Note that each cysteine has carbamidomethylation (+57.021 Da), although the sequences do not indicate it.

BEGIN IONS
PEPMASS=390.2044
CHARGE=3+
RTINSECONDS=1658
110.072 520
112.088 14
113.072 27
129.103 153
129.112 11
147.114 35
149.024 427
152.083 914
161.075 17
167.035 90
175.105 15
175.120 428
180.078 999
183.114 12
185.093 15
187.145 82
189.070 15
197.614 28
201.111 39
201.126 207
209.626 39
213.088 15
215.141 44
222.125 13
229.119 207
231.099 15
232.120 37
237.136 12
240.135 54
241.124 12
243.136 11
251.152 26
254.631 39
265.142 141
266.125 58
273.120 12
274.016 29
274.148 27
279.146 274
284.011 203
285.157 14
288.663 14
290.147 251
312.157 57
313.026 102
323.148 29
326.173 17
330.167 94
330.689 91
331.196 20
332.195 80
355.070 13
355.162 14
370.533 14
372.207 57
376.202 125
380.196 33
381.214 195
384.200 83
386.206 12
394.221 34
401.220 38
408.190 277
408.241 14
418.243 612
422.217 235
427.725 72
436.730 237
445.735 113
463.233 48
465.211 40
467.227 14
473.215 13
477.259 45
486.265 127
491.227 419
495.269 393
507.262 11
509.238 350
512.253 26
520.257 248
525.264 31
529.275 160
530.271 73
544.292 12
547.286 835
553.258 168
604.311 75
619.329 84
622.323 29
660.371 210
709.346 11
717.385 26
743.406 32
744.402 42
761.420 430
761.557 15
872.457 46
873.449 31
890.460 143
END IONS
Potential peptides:
  [Acetyl]-HVETLEKDR, probability 0.99
Chemical formula: C49H81N15O18; Calculated mass: 1167.5884 Da; Mass error: +2.5 ppm; Backbone bonds with an ion: 8 of 8; Protein match: Interleukin-36 alpha (IL36A, Q9UHA7); Position in protein: 51-59; Species: Homo sapiens; Measured neutral mass: 1167.591 Da; Residues whose order the peaks leave open: none
Identified fragments:
imm(H) 110.072
imm(R-NH3) 112.088
a1 152.083
y1 175.120
b1 180.078
TL-CO internal 187.145
y3-NH3^2 201.111
VE-CO internal 201.126
y3^2 209.626
ET-H2O internal 213.088
TL internal 215.141
VE internal 229.119
ET internal 231.099
LE internal 243.136
a2 251.152
y4-H2O^2 265.142
y2-NH3 273.120
y4^2 274.148
b2 279.146
y2 290.147
VET-H2O internal 312.157
VET internal 330.167
y5^2 330.689
y6-H2O^2 372.207
a3 380.196
y6^2 381.214
prec-H2O^3 384.200
y3-NH3 401.220
b3 408.190
y3 418.243
y7-H2O^2 436.730
y7^2 445.735
y8-H2O^2 486.265
b4-H2O 491.227
y8^2 495.269
b4 509.238
y4-H2O 529.275
y4 547.286
b5-H2O 604.311
b5 622.323
y5 660.371
y6-H2O 743.406
y6 761.420
y7-H2O 872.457
y7 890.460

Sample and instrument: The biological source of the sample is Homo sapiens. Proteolysis: trypsin. Which fragmentation method? HCD.